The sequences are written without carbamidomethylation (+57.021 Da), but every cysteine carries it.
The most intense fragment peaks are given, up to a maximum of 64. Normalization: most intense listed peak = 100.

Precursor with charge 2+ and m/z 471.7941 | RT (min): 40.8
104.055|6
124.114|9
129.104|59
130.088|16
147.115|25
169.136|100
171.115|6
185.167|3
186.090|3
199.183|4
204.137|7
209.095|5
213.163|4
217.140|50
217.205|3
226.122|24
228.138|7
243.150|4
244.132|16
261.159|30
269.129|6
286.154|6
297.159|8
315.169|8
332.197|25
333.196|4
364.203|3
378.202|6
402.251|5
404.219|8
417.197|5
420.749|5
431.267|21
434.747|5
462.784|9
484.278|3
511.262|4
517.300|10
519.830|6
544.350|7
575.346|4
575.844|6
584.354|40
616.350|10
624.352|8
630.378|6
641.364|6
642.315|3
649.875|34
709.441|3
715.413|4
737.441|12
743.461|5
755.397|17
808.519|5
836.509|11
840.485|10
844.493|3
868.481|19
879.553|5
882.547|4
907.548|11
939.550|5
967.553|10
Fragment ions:
m/z 147.12: y1
m/z 204.14: y2
m/z 404.22: y4
m/z 517.30: y5
m/z 630.38: y6
m/z 743.46: y7
m/z 129.10: y1-H2O
m/z 130.09: y1-NH3
m/z 315.17: y3-H2O
m/z 462.78: precursor-H2O^2
Proposed sequence: QALLIAEGK
Conf.: 0.90
Next best: none found
Mods: none
Error: +20.2 ppm
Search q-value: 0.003
Measured neutral mass: 941.574 Da
Order taken from the database: Q1-A2, A6-E7

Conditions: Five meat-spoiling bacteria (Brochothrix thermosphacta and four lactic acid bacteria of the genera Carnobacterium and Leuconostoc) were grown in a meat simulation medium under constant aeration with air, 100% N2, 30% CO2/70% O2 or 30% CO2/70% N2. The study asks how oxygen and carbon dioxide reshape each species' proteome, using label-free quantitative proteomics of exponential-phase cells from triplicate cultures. Digestion: trypsin. Instrument: Q Exactive HF-X, HCD.